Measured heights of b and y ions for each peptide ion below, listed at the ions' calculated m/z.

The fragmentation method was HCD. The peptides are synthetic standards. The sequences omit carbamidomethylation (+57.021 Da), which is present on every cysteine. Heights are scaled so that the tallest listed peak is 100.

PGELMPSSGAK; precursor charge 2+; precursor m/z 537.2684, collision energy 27
147.113	15	y1
155.081	24	b2
284.124	36	b3
397.208	31	b4
528.249	61	b5
546.288	100	y6
677.329	52	y7
790.413	35	y8
919.455	30	y9
976.477	55	y10

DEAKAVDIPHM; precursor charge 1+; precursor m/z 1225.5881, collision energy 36
245.077	16	b2
287.117	48	y2
316.114	13	b3
384.170	100	y3
444.209	13	b4
515.246	36	b5
612.281	14	y5
614.314	36	b6
711.349	14	y6
729.341	46	b7
782.387	5	y7
842.425	25	b8
910.482	2	y8
939.478	2	b9
981.519	3	y9
1076.537	4	b10
1110.561	2	y10

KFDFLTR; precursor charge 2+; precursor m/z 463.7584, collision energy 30
175.119	18	y1
268.663	1	y4(2+)
276.167	20	y2
276.171	20	b2
376.703	1	b6(2+)
389.251	11	y3
391.198	9	b3
399.711	1	y6(2+)
536.319	44	y4
538.266	1	b4
651.346	74	y5
651.350	74	b5
752.398	1	b6
798.414	100	y6

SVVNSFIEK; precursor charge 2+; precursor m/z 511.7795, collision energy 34
147.113	33	y1
187.108	64	b2
276.155	15	y2
389.239	15	y3
536.308	8	y4
623.340	29	y5
737.383	57	y6
836.451	100	y7

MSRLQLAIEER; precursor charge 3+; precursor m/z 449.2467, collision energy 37
175.119	70	y1
219.080	2	b2
244.636	2	b4(2+)
273.648	2	y4(2+)
304.162	98	y2
308.665	10	b5(2+)
309.166	3	y5(2+)
365.207	1	b6(2+)
375.181	21	b3
433.204	71	y3
486.280	6	y8(2+)
488.265	18	b4
546.288	93	y4
564.330	6	y9(2+)
607.846	61	y10(2+)
616.324	82	b5
617.325	100	y5
729.408	25	b6
730.409	33	y6
800.445	15	b7
858.468	6	y7
971.552	6	y8

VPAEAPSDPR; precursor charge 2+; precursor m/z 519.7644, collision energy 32
175.119	4	y1
197.128	5	b2
268.166	2	b3
272.172	100	y2
286.145	1	y5(2+)
397.208	6	b4
468.245	10	b5
470.230	8	y9(2+)
571.283	9	y5
642.321	7	y6
767.357	11	b8
771.363	7	y7
842.400	9	y8
939.453	2	y9

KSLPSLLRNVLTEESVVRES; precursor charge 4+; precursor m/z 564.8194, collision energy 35
106.050	59	y1
216.134	6	b2
295.169	4	y5(2+)
329.218	15	b3
391.194	32	y3
490.262	100	y4
505.311	23	b9(2+)
554.846	52	b10(2+)
589.330	37	y5
611.388	32	b11(2+)
661.911	23	b12(2+)
676.362	85	y6
726.433	38	b13(2+)
790.954	14	b14(2+)
805.405	29	y7
834.470	12	b15(2+)
934.448	6	y8

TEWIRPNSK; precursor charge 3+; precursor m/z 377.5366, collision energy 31
147.113	40	y1
231.098	30	b2
234.145	17	y2
301.174	17	y5(2+)
348.188	5	y3
357.716	48	y6(2+)
445.241	24	y4
450.756	100	y7(2+)
515.277	27	y8(2+)
601.342	34	y5
714.426	40	y6

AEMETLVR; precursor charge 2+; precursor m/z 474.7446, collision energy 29
175.119	10	y1
201.087	47	b2
274.187	7	y2
309.184	1	y5(2+)
332.127	3	b3
374.705	7	y6(2+)
387.271	9	y3
461.170	1	b4
488.319	37	y4
617.362	46	y5
748.402	100	y6
877.445	5	y7

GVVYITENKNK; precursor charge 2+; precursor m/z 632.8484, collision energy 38
147.113	33	y1
157.097	61	b2
256.166	100	b3
261.156	22	y2
367.196	7	y6(2+)
389.251	21	y3
419.229	12	b4
423.738	6	y7(2+)
503.294	33	y4
505.269	12	y8(2+)
632.336	29	y5
733.384	92	y6
846.468	54	y7
1009.531	49	y8
1108.600	13	y9